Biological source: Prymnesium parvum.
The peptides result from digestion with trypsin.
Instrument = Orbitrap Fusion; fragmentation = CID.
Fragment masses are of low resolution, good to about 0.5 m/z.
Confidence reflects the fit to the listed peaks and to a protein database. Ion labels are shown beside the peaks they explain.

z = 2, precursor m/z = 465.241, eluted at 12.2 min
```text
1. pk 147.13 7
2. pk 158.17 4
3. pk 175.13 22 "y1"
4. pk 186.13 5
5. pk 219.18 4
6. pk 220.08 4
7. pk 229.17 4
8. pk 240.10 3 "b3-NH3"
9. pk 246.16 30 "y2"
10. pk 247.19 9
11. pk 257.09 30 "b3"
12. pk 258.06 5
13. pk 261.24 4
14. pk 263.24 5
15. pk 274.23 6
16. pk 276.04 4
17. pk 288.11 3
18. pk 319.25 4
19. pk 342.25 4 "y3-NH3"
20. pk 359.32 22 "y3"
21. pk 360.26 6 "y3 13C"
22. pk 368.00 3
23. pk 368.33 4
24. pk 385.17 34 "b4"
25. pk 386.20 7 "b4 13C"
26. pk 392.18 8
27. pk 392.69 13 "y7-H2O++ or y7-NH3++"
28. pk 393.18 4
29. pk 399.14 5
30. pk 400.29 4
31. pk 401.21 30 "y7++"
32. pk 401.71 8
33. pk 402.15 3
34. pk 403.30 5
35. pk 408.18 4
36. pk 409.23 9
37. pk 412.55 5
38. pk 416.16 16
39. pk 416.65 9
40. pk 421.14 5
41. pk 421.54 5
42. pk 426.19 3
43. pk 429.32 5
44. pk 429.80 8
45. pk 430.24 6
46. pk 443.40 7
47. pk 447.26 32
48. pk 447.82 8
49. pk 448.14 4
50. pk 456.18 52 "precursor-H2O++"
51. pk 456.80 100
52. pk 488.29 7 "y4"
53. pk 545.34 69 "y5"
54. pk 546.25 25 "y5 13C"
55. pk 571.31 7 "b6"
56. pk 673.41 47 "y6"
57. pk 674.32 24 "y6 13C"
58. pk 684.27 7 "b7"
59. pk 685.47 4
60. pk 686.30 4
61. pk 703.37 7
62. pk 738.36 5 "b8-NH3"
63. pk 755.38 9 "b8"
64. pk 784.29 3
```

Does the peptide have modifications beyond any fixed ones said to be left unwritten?
No reportable modification.

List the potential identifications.
AGQQGELAR 99%

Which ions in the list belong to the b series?
b3, b4, b6, b7 and b8.

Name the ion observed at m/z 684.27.
That peak, m/z 684.27, is b7: the first 7 residues (AGQQGEL), charge 1+.

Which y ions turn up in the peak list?
y1, y2, y3, y4, y5, y6 and y7.

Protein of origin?
cGMP-dependent protein kinase (AB1Y20_001277, A0AB34K777), residues 526 to 534.